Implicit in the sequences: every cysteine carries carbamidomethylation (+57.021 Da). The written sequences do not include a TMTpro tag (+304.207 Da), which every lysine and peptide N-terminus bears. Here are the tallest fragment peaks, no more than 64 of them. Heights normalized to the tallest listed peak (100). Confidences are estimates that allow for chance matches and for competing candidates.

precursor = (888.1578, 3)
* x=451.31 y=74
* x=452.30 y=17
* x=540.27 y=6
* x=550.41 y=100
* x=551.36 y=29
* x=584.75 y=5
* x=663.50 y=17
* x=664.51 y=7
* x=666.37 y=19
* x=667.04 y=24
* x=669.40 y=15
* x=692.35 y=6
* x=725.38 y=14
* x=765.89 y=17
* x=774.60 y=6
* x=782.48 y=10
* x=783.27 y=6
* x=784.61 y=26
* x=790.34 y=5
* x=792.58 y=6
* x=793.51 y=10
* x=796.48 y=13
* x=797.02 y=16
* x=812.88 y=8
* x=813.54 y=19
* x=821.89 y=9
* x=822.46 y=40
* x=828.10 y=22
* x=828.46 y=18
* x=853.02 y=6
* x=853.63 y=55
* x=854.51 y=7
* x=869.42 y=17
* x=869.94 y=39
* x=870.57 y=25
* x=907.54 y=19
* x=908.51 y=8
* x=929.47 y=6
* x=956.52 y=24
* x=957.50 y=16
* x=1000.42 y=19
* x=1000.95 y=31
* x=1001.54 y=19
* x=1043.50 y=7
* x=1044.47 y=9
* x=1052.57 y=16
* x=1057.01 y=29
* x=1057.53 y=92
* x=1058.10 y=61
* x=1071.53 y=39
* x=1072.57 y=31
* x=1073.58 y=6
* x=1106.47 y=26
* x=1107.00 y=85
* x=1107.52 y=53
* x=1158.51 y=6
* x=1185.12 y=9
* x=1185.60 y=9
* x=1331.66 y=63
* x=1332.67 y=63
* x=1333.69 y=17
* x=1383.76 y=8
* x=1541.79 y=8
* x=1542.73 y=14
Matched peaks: 451.31 y1 +K, 550.41 y2 +V, 663.50 y3 +I, 792.58 y4 +E, 907.54 y5 +D, 796.48 y11^2+, 793.51 b5, 956.52 b6 +Y, 1071.53 b7 +D, 1331.66 b9 +PY, 1541.79 b11 +PL, 821.89 b12^2+ +T, 1000.95 b15^2+ +LDE, 1057.53 b16^2+ +I, 1107.00 b17^2+ +V, 774.60 y4-H2O, 812.88 b12-H2O^2+, 869.42 b13-H2O^2+, 1043.50 a7, 666.37 y9^2+ or b9^2+, 664.51 y3 isotope, 908.51 y5 isotope, 957.50 b6 isotope, 1072.57 b7 isotope, 1332.67 b9 isotope
Best match: FVGNAYDPYPLTLDEIVK - 0.99
Monoisotopic mass: 2661.4551 Da
Precursor error: -1.3 ppm
Share of listed intensity explained: 51%
Bond coverage: 11 of 17
Protein's organism: Streptomyces formicae
Observed mass: 2661.452 Da
Specificity: one end was not made by the enzyme
Order taken from the database: F1-A5, P8-Y9, P10-L11

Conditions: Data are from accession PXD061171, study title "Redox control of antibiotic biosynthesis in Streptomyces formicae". The sample was obtained from Streptomyces formicae. Sample details: material: whole-cell biomass; medium: SFM agar; time: 5 days growth. Proteolysis was carried out with trypsin. Mass spectrometer Orbitrap Eclipse, fragmentation CID. The fragment scans are low resolution (about ±0.5 m/z).